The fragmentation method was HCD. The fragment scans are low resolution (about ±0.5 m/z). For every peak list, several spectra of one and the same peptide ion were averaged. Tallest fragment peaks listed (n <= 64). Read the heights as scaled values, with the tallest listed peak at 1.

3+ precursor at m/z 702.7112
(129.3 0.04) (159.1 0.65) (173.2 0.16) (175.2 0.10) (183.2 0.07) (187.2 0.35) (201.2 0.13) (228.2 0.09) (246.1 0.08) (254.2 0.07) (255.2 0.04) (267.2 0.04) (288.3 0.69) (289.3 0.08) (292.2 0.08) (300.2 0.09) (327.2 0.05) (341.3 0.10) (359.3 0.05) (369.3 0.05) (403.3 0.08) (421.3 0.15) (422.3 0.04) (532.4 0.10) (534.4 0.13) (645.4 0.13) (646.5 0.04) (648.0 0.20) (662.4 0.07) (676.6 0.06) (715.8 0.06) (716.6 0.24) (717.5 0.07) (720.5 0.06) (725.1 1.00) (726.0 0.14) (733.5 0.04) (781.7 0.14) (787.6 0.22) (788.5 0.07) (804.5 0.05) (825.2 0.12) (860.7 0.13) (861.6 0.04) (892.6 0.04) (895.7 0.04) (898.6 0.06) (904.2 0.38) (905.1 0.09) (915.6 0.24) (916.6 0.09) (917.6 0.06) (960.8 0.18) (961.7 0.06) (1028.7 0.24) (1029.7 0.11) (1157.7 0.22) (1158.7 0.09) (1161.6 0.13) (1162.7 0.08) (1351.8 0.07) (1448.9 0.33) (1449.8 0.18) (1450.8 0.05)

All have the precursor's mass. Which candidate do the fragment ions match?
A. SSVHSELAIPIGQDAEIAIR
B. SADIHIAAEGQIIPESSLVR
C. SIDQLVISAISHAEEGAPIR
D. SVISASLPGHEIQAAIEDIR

SVISASLPGHEIQAAIEDIR, candidate D. In terms of matched b and y ions, the counts are 9 for A, 5 for B, 9 for C and 22 for D.

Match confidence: 0.99
What each peak is: y1 at 175.2 | y2 at 288.3 | y3 at 403.3 | y4 at 532.4 | y5 at 645.4 | y6 at 716.6 | y7 at 787.6 | y8 at 915.6 | y9 at 1028.7 | y10 at 1157.7 | y11^2+ at 648.0 | y12 at 1351.8 | y12^2+ at 676.6 | y13 at 1448.9 | y13^2+ at 725.1 | y14^2+ at 781.7 | y15^2+ at 825.2 | y16^2+ at 860.7 | y17^2+ at 904.2 | y18^2+ at 960.8 | b2 at 187.2 | b3 at 300.2 | y8-17 at 898.6 | b4-18 at 369.3 | a2 at 159.1 | y5 isotope at 646.5 | y6 isotope at 717.5 | y7 isotope at 788.5 | y8 isotope at 916.6 | y9 isotope at 1029.7 | y10 isotope at 1158.7 | y13 isotope at 1449.8